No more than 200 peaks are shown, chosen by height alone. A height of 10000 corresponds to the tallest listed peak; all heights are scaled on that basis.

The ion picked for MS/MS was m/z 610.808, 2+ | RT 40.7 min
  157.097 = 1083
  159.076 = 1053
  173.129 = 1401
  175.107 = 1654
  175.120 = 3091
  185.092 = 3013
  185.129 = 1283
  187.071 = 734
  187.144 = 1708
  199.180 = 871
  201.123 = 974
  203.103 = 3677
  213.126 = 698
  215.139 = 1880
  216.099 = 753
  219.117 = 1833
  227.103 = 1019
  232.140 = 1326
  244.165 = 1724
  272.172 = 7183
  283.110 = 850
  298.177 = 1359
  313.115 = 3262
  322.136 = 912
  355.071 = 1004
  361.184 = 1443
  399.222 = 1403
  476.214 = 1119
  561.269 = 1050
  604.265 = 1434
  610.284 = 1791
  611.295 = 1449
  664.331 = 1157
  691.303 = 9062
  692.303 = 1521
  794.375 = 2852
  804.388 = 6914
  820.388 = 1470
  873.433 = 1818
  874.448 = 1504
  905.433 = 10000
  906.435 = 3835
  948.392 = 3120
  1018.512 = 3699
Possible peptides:
1. TTITISQDEGR (confident)
Modified residues: none
Chemical formula: C49H85N15O21
Calculated monoisotopic mass: 1219.6044 Da
Matched intensity: 62%
Cleavages seen: 9 of 10
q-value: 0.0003
Protein match: GOLD domain-containing protein (THAPSDRAFT_40097, B8BWE4)
Precursor neutral mass: 1219.601 Da
Order not fixed by the main ion series: none
Labelled peaks:
905.433: y8
691.303: y6
804.388: y7
906.435: y8 M+1
1018.512: y9
203.103: b2
175.120: y1
185.092: b2-H2O
215.139: TI internal
187.144: TI-CO internal
175.107: a2
692.303: y6 M+1
361.184: y3
604.265: y5
399.222: b4-H2O
173.129: IS-CO internal
298.177: b3-H2O
232.140: y2
476.214: y4
159.076: EG-CO internal
201.123: IS internal
216.099: SQ internal
187.071: EG internal

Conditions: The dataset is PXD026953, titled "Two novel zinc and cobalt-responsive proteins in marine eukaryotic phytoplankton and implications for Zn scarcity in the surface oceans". The sample: organism: Thalassiosira pseudonana; strain: CCMP1335; material: whole cells; treatment: cobalt added (no zinc); time: log phase; medium: EDTA-buffered trace metal seawater medium. Digested with trypsin. Instrument | Q Exactive.